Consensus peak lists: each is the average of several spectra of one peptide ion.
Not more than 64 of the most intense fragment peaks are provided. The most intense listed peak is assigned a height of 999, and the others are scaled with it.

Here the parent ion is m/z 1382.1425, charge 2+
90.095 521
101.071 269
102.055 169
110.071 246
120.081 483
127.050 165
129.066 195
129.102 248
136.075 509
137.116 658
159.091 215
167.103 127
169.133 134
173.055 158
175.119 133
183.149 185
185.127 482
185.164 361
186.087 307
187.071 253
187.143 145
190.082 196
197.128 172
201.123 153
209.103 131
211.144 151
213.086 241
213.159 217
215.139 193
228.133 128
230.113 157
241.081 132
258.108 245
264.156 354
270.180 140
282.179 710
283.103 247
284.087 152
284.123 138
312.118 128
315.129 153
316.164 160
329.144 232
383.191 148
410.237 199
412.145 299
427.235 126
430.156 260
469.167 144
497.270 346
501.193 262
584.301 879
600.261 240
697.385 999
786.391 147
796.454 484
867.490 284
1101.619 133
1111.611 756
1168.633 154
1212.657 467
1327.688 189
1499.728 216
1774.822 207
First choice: VLGEN[+0.9840]GQEAVGSMGDDTPF[+0.9840]AVLSSQPR
Match probability: 0.45
Not ruled out: VLGENGQ[+0.9840]EAVGSMGDDTPF[+0.9840]AVLSSQPR (0.05)
Fragment annotation for the first candidate: 101.07 Imm-Q, 102.06 Imm-E, 120.08 Imm-F, 175.12 y1, 185.16 a2, 213.16 b2, 270.18 b3, 383.19 y3-NH3

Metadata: Organism(s): Escherichia coli. These are HCD spectra.